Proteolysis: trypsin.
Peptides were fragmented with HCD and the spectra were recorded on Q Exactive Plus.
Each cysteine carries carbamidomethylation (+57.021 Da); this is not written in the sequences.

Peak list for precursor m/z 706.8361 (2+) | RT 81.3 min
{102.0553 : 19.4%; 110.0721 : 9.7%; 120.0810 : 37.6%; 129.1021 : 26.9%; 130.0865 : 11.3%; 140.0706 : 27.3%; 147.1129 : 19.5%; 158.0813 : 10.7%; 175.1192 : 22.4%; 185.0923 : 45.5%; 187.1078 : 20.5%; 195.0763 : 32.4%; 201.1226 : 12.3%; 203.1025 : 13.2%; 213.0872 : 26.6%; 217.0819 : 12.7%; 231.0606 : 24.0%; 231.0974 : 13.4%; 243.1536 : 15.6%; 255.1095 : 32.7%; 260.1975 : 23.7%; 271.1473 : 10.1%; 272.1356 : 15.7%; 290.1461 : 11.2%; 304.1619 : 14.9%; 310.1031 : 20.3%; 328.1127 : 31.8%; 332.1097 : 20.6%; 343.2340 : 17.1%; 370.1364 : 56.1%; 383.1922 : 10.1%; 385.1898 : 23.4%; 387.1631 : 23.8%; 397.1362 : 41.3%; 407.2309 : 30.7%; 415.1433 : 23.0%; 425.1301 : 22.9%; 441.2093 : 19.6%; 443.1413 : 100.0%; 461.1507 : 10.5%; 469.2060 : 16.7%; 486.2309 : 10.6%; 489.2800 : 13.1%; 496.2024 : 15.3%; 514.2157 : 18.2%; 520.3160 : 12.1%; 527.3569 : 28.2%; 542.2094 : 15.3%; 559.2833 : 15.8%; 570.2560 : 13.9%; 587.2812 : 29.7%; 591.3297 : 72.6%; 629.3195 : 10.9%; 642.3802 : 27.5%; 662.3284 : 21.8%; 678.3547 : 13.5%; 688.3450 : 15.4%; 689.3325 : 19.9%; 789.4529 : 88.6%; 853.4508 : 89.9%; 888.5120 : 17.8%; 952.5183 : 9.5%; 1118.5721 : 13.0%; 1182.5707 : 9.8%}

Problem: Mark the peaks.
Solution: y1 +K at 147.1129, y2 +L at 260.1975, y3 +M[Oxidation] at 407.2309, y4 +L at 520.3160, y7 +FDA at 853.4508, y8 +V at 952.5183, y10 +DD at 1182.5707, b2 +ET at 231.0974, b4 +DD at 461.1507, y1-H2O at 129.1021, y1-NH3 at 130.0865, y3-CH4SO at 343.2340, y5-CH4SO at 527.3569, y6-CH4SO at 642.3802, y7-CH4SO at 789.4529, y10-CH4SO at 1118.5721, b2-H2O at 213.0872, b3-H2O at 328.1127, b4-H2O at 443.1413, b5-H2O at 542.2094, a1 at 102.0553, a2 at 203.1025, int. TDD at 332.1097, Imm-F at 120.0810

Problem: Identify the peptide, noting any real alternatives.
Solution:
1) ETDDVFDALM[Oxidation]LK (very strong)